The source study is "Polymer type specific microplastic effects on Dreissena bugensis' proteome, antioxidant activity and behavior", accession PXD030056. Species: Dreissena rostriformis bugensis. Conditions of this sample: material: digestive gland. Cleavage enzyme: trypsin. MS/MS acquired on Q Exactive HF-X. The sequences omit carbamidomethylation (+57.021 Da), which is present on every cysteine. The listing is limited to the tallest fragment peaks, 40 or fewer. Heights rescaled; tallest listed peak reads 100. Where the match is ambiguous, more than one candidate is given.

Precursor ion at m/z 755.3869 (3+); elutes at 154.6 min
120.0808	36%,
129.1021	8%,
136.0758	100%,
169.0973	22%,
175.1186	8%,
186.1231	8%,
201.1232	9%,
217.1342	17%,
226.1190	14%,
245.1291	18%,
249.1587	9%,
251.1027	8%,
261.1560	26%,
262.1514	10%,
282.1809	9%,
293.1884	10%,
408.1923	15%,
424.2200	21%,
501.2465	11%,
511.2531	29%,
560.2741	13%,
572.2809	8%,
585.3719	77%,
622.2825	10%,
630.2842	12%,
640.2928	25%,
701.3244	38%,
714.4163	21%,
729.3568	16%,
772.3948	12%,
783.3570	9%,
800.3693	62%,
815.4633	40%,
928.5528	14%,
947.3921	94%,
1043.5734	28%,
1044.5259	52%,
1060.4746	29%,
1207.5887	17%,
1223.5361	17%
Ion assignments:
175.12 → y1 +R
262.15 → y2 +S
585.37 → y5 +PIL
293.19 → y5^2
714.42 → y6 +E
815.46 → y7 +T
928.55 → y8 +L
1043.57 → y9 +D
560.27 → b5
251.10 → a2
282.18 → internal PAL
120.08 → imm F
136.08 → imm Y
ID: YDPALTFAENVDLTEPILSR
Chance of being right: 90%
Close rivals: n/a
PTMs: none
Formula: C102H158N24O34
Calculated mass: 2263.1372 Da
Precursor mass error: +0.7 ppm
Explained intensity: 38%
Bond coverage: 8 of 19
Stretches of unproven order: Y1-L5, T6-V11, P16-L18